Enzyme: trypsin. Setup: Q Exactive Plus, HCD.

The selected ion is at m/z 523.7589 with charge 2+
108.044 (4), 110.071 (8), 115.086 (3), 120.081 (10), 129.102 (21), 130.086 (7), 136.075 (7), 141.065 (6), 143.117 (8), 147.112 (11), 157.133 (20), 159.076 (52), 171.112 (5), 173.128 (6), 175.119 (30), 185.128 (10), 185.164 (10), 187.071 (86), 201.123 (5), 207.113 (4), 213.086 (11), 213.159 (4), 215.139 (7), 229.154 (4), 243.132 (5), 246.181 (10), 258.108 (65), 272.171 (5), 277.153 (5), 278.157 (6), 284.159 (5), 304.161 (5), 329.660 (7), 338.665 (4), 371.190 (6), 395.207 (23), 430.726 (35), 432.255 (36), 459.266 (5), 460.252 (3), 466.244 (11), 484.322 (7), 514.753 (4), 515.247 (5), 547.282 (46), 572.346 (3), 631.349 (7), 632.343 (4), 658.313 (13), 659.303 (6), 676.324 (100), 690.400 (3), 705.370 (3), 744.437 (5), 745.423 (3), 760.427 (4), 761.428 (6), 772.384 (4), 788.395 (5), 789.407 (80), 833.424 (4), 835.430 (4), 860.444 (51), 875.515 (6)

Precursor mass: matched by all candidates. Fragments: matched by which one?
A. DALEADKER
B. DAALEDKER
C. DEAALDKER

The peptide is DAALEDKER (B).

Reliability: 0.99
Fragment ions: 676.324 [y5], 187.071 [b2], 789.407 [y6], 258.108 [b3], 159.076 [a2], 860.444 [y7], 547.282 [y4], 432.255 [y3], 430.726 [y7^2], 175.119 [y1], 395.207 [y6^2], 157.133 [int AL-28], 658.313 [y5-18], 466.244 [y8^2], 185.128 [int AL], 215.139 [int LE-28], 329.660 [y5-18^2], 659.303 [y5-17], 371.190 [b4], 304.161 [y2], 243.132 [int LE], 515.247 [prec-17^2], 338.665 [y5^2], 772.384 [y6-17], 514.753 [prec-18^2]